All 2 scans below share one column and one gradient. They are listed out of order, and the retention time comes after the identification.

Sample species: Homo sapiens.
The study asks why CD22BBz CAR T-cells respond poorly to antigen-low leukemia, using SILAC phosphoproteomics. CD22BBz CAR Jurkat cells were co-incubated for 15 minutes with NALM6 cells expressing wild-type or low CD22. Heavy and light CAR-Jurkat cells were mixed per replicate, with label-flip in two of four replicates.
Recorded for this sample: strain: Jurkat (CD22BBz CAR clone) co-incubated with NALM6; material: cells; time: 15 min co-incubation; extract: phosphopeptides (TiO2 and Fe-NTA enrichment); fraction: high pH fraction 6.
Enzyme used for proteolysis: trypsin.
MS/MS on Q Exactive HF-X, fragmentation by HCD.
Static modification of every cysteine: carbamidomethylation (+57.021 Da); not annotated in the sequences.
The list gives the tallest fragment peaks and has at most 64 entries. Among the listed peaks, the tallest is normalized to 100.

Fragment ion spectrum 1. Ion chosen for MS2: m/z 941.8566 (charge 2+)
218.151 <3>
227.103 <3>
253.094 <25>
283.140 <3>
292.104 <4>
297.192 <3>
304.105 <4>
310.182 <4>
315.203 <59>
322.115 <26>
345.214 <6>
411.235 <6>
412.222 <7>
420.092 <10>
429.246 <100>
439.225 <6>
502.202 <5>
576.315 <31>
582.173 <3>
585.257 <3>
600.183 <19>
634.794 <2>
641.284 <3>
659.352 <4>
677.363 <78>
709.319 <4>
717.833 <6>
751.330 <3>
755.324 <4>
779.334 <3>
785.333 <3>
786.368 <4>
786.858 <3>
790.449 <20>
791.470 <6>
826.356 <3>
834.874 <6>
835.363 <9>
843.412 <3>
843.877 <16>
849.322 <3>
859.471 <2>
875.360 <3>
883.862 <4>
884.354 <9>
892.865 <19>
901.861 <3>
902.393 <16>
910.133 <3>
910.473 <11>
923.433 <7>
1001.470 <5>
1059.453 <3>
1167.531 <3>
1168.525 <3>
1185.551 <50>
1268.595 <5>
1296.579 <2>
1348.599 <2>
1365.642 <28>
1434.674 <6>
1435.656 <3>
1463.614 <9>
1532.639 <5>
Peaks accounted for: y_10 (1185.551) | y_12-98 (1365.642) | b_3-98 (322.115) | b_2 (253.094) | p-98(2+) (892.865) | b_5-98 (600.183) | y_7 (902.393) | b_3 (420.092) | y_12 (1463.614) | y_3 (439.225) | y_11-98 (1268.595) | y_13-98 (1532.639) | y_8 (1001.470) | y_2 (310.182) | y_6 (755.324) | y_10-17 (1168.525) | y_5 (641.284) | y_10-18 (1167.531) | y_11-98(2+) (634.794)
Suggested sequence: DHS(+79.97)PT(+79.97)PSVFNSDEER(+6.02) 99%
Eluted at 56.6 min

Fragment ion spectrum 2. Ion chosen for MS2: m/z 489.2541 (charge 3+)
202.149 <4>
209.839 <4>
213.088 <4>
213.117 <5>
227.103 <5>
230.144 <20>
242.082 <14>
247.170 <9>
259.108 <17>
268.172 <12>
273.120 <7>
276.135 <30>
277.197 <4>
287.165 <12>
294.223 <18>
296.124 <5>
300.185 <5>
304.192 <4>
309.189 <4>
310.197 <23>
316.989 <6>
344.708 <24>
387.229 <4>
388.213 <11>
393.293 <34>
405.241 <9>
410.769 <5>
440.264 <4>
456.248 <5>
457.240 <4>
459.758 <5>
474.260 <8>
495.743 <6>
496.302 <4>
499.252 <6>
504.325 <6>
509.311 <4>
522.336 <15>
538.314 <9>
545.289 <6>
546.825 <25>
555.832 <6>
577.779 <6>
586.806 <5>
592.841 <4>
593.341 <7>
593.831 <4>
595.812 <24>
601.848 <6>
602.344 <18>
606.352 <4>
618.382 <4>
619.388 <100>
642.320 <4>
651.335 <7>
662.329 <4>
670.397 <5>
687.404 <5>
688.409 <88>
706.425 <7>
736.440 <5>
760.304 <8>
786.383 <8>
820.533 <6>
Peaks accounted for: y_5 (619.388) | y_6-98 (688.409) | y_3 (393.293) | b_2 (276.135) | y_10-98(2+) (546.825) | y_6-98(2+) (344.708) | y_10(2+) (595.812) | y_5(2+) (310.197) | y_2 (294.223) | b_2-17 (259.108) | y_4 (522.336) | internal TGNK(+4.03) (405.241) | internal NK(+4.03) (247.170) | y_6 (786.383) | y_11-17(2+) (651.335) | internal TGN (273.120) | y_7-98 (820.533) | y_4-18 (504.325) | y_9(2+) (545.289) | y_7-98(2+) (410.769) | y_10-18(2+) (586.806) | internal PE (227.103) | y_7(2+) (459.758) | y_9-98(2+) (496.302) | y_2-17 (277.197) | internal GNK(+4.03) (304.192)
Suggested sequence: FQTGNK(+4.03)S(+79.97)PEVLR(+6.02) 99%
Eluted at 38.1 min